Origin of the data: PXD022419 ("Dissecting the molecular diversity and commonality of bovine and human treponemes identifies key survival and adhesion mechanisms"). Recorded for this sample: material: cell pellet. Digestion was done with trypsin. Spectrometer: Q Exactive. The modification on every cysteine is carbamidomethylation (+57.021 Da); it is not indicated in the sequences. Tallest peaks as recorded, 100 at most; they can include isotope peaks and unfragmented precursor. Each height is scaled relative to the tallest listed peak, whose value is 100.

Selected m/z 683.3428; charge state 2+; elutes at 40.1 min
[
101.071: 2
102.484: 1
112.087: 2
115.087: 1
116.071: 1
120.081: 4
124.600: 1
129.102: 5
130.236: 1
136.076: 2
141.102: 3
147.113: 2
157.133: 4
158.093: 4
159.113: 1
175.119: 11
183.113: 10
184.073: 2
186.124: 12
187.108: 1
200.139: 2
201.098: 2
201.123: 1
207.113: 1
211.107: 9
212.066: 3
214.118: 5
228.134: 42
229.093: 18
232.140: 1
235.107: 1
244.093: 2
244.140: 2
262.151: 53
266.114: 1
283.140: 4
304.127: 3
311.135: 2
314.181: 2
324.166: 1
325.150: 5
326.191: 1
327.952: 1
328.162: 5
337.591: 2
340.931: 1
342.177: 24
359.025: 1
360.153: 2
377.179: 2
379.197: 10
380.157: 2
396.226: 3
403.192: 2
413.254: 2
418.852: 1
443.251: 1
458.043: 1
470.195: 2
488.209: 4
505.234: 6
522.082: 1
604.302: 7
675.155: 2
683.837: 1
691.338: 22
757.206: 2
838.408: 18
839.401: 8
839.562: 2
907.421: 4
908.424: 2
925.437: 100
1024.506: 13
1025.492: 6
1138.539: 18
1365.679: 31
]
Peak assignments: imm Q 101.07, imm R-17 112.09, imm F 120.08, y1-17 158.09, internal VS-28 159.11, y1 175.12, internal NV-28 186.12, internal VS 187.11, a2 200.14, internal NN-28 201.10, internal SF-28 207.11, b2-17 211.11, internal NV 214.12, b2 228.13, internal NN 229.09, internal SF 235.11, internal QD 244.09, y2-18 244.14, y2 262.15, a3 314.18, b3-18 324.17, b3-17 325.15, internal NNV 328.16, b3 342.18, y3-17 360.15, y3 377.18, y4-17 488.21, y4 505.23, y5 604.30, y6 691.34, y7 838.41, y8-18 907.42, y8-18 13C 908.42, y8 925.44, y9 1024.51, y10 1138.54, parent 1365.68
First choice: INNVSFSVQDSR
ID confidence: confident, 99%
Mods: none; Molecular formula: C57H92N18O21; Monoisotopic mass: 1364.6684 Da; Bonds covered: 10 of 11; Observed mass: 1364.671 Da; Order not shown by the fragments: I1-N2